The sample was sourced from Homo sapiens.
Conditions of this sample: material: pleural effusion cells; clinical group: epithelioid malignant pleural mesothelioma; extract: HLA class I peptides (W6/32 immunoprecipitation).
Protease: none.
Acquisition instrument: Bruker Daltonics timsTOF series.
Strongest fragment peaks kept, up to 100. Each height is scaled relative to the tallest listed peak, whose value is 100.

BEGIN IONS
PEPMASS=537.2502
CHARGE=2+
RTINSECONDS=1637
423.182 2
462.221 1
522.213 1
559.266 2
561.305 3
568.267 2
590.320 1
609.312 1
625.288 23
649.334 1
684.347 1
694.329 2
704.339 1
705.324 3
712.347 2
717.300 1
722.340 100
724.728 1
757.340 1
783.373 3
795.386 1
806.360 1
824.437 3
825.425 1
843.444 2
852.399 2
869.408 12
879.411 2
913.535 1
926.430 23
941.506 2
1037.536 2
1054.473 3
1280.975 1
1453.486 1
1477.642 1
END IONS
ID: FGFPGERTY, probability 0.99
PTMs: none; Bond coverage: 5 of 8; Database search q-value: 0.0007; Precursor neutral mass: 1072.486 Da; Order not shown by the fragments: E6-Y9
Annotated peaks: y6 at 722.340; y5 at 625.288; y8 at 926.430; y7 at 869.408; y4 at 568.267